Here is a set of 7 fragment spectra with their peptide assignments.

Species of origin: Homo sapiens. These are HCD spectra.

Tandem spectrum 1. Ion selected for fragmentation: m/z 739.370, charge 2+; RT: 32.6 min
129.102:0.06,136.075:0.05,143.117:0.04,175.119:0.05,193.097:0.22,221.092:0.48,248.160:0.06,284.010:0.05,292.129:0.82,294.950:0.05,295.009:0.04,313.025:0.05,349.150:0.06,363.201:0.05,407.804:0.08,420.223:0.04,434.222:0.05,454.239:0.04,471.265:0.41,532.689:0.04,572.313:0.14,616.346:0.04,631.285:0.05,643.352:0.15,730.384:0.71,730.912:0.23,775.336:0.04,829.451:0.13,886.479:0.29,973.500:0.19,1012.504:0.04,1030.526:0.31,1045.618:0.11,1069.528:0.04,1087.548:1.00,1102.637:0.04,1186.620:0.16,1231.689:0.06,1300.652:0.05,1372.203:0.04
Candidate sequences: {"GYAVGGSGVSATPAQR": "confident"}
Calculated mass: 1476.7321 Da; Backbone bonds with an ion: 12 of 15; Organism: Homo sapiens
Peak assignments: [(175.119, "y1+"), (471.265, "y4+"), (572.313, "y5+"), (643.352, "y6+"), (730.384, "y7+"), (829.451, "y8+"), (886.479, "y9+"), (973.500, "y10+"), (1030.526, "y11+"), (1087.548, "y12+"), (1186.620, "y13+"), (221.092, "b2+"), (292.129, "b3+"), (454.239, "y4-NH3+"), (1069.528, "y12-H2O+"), (631.285, "b8-H2O+"), (193.097, "a2+"), (136.075, "Y immonium")]

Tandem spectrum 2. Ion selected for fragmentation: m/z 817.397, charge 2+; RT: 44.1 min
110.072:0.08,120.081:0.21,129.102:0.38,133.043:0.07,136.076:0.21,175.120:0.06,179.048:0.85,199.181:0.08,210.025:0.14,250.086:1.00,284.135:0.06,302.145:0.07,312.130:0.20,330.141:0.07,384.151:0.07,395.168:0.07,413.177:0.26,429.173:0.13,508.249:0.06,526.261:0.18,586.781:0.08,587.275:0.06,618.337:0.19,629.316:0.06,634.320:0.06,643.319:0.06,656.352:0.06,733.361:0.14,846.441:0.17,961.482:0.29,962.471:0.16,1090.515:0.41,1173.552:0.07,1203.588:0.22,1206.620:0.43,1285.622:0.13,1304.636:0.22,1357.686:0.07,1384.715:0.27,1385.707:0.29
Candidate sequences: {"GGSGATLEDLDRLVAC[+57.0215]": "confident"}
Calculated mass: 1632.7777 Da; Backbone bonds with an ion: 11 of 15; Organism: Homo sapiens
Peak assignments: [(179.048, "y1+"), (250.086, "y2+"), (618.337, "y5+"), (733.361, "y6+"), (846.441, "y7+"), (961.482, "y8+"), (1090.515, "y9+"), (1203.588, "y10+"), (1304.636, "y11+"), (330.141, "b5+"), (586.781, "b12++"), (1285.622, "b13+"), (643.319, "b13++"), (1384.715, "b14+"), (1357.686, "y12-H2O+"), (312.130, "b5-H2O+"), (413.177, "b6-H2O+"), (526.261, "b7-H2O+"), (634.320, "b13-H2O++"), (302.145, "a5+"), (133.043, "C(cam) immonium"), (1385.707, "b14+ 13C")]

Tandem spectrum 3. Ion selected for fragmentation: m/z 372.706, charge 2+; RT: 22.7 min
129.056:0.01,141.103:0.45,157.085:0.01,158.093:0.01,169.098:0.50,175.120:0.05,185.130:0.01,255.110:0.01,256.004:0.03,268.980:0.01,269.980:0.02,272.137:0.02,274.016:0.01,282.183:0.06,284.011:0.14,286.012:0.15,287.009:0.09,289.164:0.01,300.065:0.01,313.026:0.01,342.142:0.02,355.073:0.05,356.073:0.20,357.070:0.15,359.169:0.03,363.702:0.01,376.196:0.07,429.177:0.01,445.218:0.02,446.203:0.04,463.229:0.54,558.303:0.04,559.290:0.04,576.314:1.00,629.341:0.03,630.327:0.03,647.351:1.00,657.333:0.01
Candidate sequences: {"PALSSNR": "confident"}
Calculated mass: 743.3926 Da; Backbone bonds with an ion: 6 of 6; Organism: Homo sapiens
Peak assignments: [(175.120, "y1+"), (289.164, "y2+"), (376.196, "y3+"), (463.229, "y4+"), (576.314, "y5+"), (647.351, "y6+"), (169.098, "b2+"), (282.183, "b3+"), (158.093, "y1-NH3+"), (272.137, "y2-NH3+"), (359.169, "y3-NH3+"), (445.218, "y4-H2O+"), (446.203, "y4-NH3+"), (558.303, "y5-H2O+"), (559.290, "y5-NH3+"), (629.341, "y6-H2O+"), (630.327, "y6-NH3+"), (141.103, "a2+"), (363.702, "precursor-H2O++"), (185.130, "int AL")]

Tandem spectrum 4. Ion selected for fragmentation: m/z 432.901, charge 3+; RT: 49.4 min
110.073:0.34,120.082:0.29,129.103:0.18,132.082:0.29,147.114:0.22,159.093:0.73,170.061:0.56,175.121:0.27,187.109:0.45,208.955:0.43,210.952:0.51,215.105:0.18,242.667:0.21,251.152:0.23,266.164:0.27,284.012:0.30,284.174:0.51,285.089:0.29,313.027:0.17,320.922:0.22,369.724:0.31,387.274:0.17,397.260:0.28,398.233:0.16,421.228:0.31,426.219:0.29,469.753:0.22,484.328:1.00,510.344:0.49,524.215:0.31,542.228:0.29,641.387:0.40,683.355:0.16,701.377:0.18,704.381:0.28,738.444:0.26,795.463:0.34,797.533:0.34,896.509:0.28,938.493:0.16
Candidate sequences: {"WDVTGPMLLHK": "confident"}
Calculated mass: 1295.6696 Da; Backbone bonds with an ion: 8 of 10; Organism: Homo sapiens
Peak assignments: [(147.114, "y1+"), (284.174, "y2+"), (397.260, "y3+"), (510.344, "y4+"), (641.387, "y5+"), (738.444, "y6+"), (369.724, "y6++"), (795.463, "y7+"), (398.233, "y7++"), (896.509, "y8+"), (129.103, "y1-H2O+"), (266.164, "y2-H2O+"), (110.073, "H immonium"), (159.093, "W immonium")]

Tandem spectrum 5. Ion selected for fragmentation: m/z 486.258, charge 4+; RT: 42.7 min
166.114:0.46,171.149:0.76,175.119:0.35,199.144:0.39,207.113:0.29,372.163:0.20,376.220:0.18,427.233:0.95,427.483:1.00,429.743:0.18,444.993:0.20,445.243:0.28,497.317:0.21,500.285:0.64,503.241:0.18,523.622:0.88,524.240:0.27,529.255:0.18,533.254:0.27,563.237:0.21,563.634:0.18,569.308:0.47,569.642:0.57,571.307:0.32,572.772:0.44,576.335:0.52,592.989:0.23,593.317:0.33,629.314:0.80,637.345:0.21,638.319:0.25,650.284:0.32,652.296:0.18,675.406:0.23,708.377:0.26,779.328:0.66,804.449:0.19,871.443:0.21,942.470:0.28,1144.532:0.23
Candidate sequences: {"[+43.0058]-SLDKVVLSDAYAHPQQK": "confident"}
Calculated mass: 1940.9956 Da; Backbone bonds with an ion: 8 of 16; Organism: Homo sapiens
Peak assignments: [(500.285, "y4+"), (637.345, "y5+"), (708.377, "y6+"), (871.443, "y7+"), (942.470, "y8+"), (529.255, "y9++"), (1144.532, "y10+"), (572.772, "y10++"), (629.314, "y11++"), (372.163, "int YAH")]

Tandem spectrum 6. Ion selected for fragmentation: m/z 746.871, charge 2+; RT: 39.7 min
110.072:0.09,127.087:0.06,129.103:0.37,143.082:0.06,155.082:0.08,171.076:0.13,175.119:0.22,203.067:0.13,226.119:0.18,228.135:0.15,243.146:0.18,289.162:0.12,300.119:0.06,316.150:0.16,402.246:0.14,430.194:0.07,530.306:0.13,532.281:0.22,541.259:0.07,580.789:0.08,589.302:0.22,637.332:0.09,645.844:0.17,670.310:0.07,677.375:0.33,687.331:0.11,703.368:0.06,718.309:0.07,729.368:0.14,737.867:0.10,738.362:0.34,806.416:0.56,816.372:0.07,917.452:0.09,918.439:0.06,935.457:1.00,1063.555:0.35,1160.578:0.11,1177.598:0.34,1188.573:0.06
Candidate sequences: {"SDINKEEFQLNR": "confident"}
Calculated mass: 1491.7318 Da; Backbone bonds with an ion: 10 of 11; Organism: Homo sapiens
Peak assignments: [(175.119, "y1+"), (289.162, "y2+"), (402.246, "y3+"), (530.306, "y4+"), (677.375, "y5+"), (806.416, "y6+"), (935.457, "y7+"), (1063.555, "y8+"), (532.281, "y8++"), (1177.598, "y9+"), (589.302, "y9++"), (645.844, "y10++"), (203.067, "b2+"), (316.150, "b3+"), (430.194, "b4+"), (687.331, "b6+"), (816.372, "b7+"), (917.452, "y7-H2O+"), (918.439, "y7-NH3+"), (1160.578, "y9-NH3+"), (580.789, "y9-NH3++"), (637.332, "y10-NH3++"), (541.259, "b5-NH3+"), (670.310, "b6-NH3+"), (737.867, "precursor-H2O++"), (738.362, "precursor-NH3++"), (228.135, "int IN"), (243.146, "int NK")]

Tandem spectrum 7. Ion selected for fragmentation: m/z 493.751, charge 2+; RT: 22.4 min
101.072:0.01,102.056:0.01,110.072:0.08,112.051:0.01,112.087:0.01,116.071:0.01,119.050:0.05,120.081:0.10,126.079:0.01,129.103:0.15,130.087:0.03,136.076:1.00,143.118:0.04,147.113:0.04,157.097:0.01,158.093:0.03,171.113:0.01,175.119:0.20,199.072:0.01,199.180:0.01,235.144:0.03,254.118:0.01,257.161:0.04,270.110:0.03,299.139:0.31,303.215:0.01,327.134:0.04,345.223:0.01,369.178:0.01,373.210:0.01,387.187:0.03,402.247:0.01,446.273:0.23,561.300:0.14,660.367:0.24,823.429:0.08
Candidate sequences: {"YYVDTAVR": "confident"}
Calculated mass: 985.4869 Da; Backbone bonds with an ion: 6 of 7; Organism: Homo sapiens
Peak assignments: [(175.119, "y1+"), (345.223, "y3+"), (446.273, "y4+"), (561.300, "y5+"), (660.367, "y6+"), (823.429, "y7+"), (327.134, "b2+"), (158.093, "y1-NH3+"), (257.161, "y2-NH3+"), (299.139, "a2+"), (143.118, "int AV-CO"), (171.113, "int AV"), (387.187, "int VDTA"), (112.087, "R-NH3 immonium"), (136.076, "Y immonium")]